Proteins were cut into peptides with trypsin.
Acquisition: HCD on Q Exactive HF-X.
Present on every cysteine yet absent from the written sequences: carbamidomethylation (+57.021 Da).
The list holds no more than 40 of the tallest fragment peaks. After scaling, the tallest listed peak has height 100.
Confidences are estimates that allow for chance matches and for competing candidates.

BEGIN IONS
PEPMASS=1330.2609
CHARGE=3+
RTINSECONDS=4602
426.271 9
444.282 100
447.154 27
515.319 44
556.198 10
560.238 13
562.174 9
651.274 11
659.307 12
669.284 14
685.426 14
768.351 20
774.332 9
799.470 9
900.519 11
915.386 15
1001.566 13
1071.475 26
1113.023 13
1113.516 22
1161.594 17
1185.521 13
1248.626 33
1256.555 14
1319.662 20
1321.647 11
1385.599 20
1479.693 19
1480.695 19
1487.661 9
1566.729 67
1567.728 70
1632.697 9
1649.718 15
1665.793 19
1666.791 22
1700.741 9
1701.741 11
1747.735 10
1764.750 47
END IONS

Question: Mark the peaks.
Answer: 444.282 y4; 515.319 y5; 685.426 y7; 799.470 y8; 900.519 y9; 1001.566 y10; 1161.594 y11; 1248.626 y12; 1319.662 y13; 1479.693 y14; 1566.729 y15; 1665.793 y16; 1113.023 y21²⁺; 556.198 b5; 669.284 b6; 768.351 b7; 915.386 b8; 1071.475 b10; 1185.521 b11; 1256.555 b12; 1385.599 b13; 1649.718 b15; 1764.750 b16; 426.271 y4-H2O; 651.274 b6-H2O; 1632.697 b15-NH3; 1700.741 b16-CH4SO; 1747.735 b16-NH3; 447.154 internal DPSM[Oxidation]; 560.238 internal PSM[Oxidation]DL; 659.307 internal PSM[Oxidation]DLV; 1113.516 y21²⁺ iso1; 1480.695 y14 iso1; 1567.728 y15 iso1; 1666.791 y16 iso1; 1701.741 b16-CH4SO iso1

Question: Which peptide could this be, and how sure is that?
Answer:
  DDSHTIVM[Oxidation]GVNAETYDPSM[Oxidation]DLVSCASCTTNGLAPTVK - 0.99

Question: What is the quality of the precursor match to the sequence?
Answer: The error is +3.2 ppm relative to the theoretical m/z of 1330.2567.